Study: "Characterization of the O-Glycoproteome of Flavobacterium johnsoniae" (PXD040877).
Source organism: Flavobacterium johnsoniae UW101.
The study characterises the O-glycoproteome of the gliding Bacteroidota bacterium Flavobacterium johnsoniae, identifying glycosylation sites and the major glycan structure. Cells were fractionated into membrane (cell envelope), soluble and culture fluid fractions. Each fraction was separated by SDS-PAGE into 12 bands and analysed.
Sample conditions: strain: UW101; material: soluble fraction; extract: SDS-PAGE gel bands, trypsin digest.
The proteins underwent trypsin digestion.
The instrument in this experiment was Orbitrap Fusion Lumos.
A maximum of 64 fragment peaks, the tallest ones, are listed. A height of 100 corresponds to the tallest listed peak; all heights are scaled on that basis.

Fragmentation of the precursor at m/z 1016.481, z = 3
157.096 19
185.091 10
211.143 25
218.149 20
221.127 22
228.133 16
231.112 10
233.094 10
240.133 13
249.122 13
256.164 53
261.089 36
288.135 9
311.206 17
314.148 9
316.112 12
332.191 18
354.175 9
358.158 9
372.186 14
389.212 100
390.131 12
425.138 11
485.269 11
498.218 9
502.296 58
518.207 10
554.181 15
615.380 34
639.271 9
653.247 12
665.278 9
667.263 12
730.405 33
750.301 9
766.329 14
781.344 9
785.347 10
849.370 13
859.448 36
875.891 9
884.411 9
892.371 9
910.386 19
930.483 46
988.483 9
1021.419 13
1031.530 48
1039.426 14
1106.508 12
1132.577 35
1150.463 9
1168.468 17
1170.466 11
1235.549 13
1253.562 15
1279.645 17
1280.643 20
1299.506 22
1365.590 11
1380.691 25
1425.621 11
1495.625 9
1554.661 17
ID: VGVMEEGTVVHDGDEITFTTAEDIIGNAK (high)
Theoretical neutral mass: 3046.4441 Da
Matched intensity: 66%
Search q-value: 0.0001
Measured neutral mass: 3046.421 Da
Order taken from the database: V1-G2, M4-D14, A28-K29
Labelled peaks:
157.10 b2
218.15 y2
221.13 internal TF-CO
231.11 internal TF-H2O
233.09 internal ME-CO
249.12 internal TF
256.16 b3
261.09 internal ME
288.14 internal GVM
316.11 internal EEG
332.19 y3
358.16 internal DEI
372.19 y4-NH3
389.21 y4
390.13 internal MEE
425.14 internal HDGD
485.27 y5-NH3
502.30 y5
615.38 y6
730.41 y7
785.35 b8-H2O
859.45 y8
875.89 b17-H2O++
884.41 b9-H2O
930.48 y9
1031.53 y10
1132.58 y11
1279.65 y12
1280.64 y12 isotope
1380.69 y13
1425.62 b14
1554.66 b15